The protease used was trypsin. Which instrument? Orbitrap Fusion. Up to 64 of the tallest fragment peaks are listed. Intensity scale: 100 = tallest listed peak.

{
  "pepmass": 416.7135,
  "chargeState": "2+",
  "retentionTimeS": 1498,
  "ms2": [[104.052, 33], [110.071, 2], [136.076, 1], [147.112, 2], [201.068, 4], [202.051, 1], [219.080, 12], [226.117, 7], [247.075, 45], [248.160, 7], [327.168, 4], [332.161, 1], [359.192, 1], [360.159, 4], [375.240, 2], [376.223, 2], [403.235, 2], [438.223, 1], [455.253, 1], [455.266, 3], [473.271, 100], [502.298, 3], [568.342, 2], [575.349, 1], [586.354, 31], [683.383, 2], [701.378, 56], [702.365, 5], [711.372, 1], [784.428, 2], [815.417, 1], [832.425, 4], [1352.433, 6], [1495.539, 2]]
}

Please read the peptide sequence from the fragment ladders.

Precursor record: m/z 416.7135 | charge 2+ | neutral mass 831.412 Da.

With water plus a proton (19.018) as the starting point, the y ladder from the C-terminus reads:
y1 147.112: +128.094 = K
y2 248.160: +101.048 = T
y3 376.223: +128.063 = Q
y4 473.271: +97.048 = P
y5 586.354: +113.083 = L/I
y6 701.378: +115.024 = D
MH+ minus the last y ion: 131.04 = M

b series, N-terminal residue first, counted from a proton (1.007):
b2 247.075: +246.068 = possibly D + M (order not shown)
b3 360.159: +113.084 = L/I

Peptide: MDIPQTK | calculated mass: 831.416 Da. The mass differences alone cannot distinguish L from I.

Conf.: secure, 99%
Interpreted peaks: immonium M = 104.05, y1 = 147.11, a2 = 219.08, int(PQ) = 226.12, b2 = 247.08, y2 = 248.16, int(PQT) = 327.17, a3 = 332.16, y3-NH3 = 359.19, b3 = 360.16, y3 = 376.22, y4-H2O = 455.27, y4 = 473.27, y5-H2O = 568.34, y5 = 586.35, y6 = 701.38, parent = 832.43